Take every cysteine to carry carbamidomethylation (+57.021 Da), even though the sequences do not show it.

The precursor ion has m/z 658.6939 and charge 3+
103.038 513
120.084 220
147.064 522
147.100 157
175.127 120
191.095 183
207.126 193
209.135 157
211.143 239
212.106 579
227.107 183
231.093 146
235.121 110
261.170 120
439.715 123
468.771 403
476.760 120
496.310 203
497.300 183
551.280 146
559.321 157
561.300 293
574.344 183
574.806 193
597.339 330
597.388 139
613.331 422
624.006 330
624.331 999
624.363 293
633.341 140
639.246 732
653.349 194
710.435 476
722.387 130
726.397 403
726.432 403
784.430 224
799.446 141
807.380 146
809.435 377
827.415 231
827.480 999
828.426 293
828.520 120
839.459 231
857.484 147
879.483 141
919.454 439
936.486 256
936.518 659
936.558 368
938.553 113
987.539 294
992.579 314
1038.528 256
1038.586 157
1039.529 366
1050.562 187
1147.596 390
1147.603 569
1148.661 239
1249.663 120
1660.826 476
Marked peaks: 597.34 (y5); 710.44 (y6); 839.46 (y7); 936.52 (y8); 468.77 (y8++); 1050.56 (y9); 1147.60 (y10); 613.33 (b5); 726.40 (b6); 809.44 (b7-H2O); 987.54 (p++)
Candidates:
1. REDVLLTPNPELTALHR | 0.90
Molecular formula: C86H144N26O27
Neutral mass: 1973.060 Da

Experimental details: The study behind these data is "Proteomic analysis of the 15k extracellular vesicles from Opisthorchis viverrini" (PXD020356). This one is from Opisthorchis viverrini. Experimental condition: material: extracellular vesicles pelleting at 15,000 g (microvesicles); extract: EV cargo (luminal) proteins. Cleavage enzyme: trypsin. Instrument = TripleTOF 6600.